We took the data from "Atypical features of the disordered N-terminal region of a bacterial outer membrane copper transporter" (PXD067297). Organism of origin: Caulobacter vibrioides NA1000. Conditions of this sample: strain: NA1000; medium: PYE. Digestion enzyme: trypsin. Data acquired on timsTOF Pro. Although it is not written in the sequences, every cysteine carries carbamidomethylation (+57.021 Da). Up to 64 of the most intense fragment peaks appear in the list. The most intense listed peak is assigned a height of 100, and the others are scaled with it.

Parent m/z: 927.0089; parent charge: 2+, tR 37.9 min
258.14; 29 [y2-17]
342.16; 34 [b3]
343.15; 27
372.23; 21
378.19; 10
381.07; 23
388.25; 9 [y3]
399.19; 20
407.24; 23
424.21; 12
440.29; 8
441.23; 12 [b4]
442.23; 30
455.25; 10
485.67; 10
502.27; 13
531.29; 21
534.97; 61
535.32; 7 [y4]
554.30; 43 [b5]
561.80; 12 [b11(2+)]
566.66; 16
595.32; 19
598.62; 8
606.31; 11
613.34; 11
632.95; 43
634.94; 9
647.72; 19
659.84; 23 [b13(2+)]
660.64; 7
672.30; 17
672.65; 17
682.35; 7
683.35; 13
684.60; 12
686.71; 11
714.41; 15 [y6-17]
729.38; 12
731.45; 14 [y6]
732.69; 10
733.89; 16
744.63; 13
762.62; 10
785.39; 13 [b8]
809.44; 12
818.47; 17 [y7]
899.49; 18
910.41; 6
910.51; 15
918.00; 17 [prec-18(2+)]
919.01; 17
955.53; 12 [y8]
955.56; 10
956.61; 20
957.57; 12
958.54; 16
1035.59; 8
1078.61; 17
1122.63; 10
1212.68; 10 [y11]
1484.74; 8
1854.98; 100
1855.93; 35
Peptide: GHFVLSSGLHSPVFLQK, 0.99
Error: +2.0 ppm; Intensity explained: 23%; Bonds covered: 10 of 16; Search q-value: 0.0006; Source protein: Orotate phosphoribosyltransferase (pyrE, B8H621); Position in protein: 19-35; Species: Caulobacter vibrioides; Specificity: one end was not made by the enzyme